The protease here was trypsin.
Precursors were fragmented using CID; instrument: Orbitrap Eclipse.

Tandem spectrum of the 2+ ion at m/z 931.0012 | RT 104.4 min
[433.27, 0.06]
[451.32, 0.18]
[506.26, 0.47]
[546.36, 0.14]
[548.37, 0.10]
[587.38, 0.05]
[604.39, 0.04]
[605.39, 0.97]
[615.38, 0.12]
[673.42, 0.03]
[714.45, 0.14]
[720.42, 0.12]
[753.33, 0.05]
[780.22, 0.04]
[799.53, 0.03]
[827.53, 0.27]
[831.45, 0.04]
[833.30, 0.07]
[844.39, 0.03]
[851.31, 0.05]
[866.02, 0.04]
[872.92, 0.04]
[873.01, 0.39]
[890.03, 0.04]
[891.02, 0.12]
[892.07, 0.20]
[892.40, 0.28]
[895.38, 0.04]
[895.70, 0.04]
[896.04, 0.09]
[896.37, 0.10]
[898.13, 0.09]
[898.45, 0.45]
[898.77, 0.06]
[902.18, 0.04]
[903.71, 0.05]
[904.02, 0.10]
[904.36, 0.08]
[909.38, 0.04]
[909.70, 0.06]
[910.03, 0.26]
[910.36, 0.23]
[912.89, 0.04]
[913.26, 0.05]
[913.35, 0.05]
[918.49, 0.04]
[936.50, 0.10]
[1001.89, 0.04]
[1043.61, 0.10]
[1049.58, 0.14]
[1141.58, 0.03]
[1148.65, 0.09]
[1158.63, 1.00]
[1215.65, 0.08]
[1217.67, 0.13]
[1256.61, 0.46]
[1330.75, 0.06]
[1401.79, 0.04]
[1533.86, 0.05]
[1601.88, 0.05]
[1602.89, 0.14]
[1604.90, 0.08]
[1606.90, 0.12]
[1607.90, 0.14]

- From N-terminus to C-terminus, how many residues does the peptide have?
  Number of residues: 12.

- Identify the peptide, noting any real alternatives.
  [TMTpro]-GALS[Phospho]VISEDGPK[TMTpro]
Chance of being right: 99%
Competing matches: -

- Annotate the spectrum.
  1158.63 [b9-H3PO4], 605.39 [y3], 1256.61 [b9], 827.53 [b6-H3PO4], 451.32 [y1], 1049.58 [y7], 714.45 [b5-H3PO4], 546.36 [b3], 1217.67 [y9-H3PO4], 615.38 [b4-H3PO4], 720.42 [y4], 936.50 [y6], 1043.61 [b8-H3PO4], 548.37 [y2], 1148.65 [y8], 1215.65 [b10-H3PO4], 433.27 [b2], 1330.75 [y10-H3PO4], 587.38 [y3-H2O], 918.49 [y6-H2O], 831.45 [y5-H2O], 1401.79 [y11-H3PO4], 1141.58 [b8]

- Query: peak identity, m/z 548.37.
  The ion y2 gives the peak at m/z 548.37; it corresponds to the last 2 residues (PK), charge 1+.

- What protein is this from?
  FHF complex subunit HOOK interacting protein 2A (Fhip2a, Q8CDM8), residues 184 to 195.

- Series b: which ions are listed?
  b2, b3, b8 and b9.